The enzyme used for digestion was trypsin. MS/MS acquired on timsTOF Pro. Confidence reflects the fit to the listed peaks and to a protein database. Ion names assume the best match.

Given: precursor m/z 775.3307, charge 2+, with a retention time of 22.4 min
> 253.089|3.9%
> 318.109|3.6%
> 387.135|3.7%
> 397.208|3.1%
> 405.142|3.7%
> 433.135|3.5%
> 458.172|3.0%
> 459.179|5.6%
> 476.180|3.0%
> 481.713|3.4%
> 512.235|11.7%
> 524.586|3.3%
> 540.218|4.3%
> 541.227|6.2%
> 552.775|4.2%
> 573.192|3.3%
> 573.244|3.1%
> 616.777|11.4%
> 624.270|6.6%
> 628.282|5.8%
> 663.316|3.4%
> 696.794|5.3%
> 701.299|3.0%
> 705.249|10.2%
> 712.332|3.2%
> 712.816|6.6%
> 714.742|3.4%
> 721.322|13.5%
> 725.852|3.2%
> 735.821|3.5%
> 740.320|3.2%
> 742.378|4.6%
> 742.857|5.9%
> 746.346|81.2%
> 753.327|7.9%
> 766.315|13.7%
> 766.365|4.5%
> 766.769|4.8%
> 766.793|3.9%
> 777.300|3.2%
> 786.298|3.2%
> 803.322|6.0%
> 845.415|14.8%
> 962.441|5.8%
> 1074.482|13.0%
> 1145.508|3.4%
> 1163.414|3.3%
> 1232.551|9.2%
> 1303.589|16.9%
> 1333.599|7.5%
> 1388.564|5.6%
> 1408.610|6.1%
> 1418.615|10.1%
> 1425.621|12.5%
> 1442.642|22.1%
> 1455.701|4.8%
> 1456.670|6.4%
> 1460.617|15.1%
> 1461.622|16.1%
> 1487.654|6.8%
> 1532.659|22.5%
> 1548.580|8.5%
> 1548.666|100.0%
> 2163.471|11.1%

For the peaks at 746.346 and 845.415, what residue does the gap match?
The peaks are 99.069 apart, matching valine (V) with residue mass 99.068.

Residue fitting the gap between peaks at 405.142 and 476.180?
The separation is 71.038, consistent with alanine (A) at residue mass 71.037.

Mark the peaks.
318.109 → b3
387.135 → b4-18
397.208 → y3
405.142 → b4
458.172 → b5-18
476.180 → b5
512.235 → y4
573.192 → b6-17
616.777 → y11^2
701.299 → y13-17^2
705.249 → b7
746.346 → y6
845.415 → y7
1074.482 → y9
1232.551 → y11
1303.589 → y12
1418.615 → y13

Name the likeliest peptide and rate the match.
MDASANDVPHDSYK [99%]

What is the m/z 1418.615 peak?
The peak at m/z 1418.615 is assigned to y13, which represents the last 13 residues (DASANDVPHDSYK), charge 1+.

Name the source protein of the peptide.
Protein disulfide-isomerase A4 (LOC122133961, A0A8C2DUU3, Cyprinus carpio), residues 579 to 592; number of other genes with the same peptide: 1.

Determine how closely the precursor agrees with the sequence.
The error is -3.0 ppm, given a calculated m/z of 775.3330.

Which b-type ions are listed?
b3, b4, b5 and b7.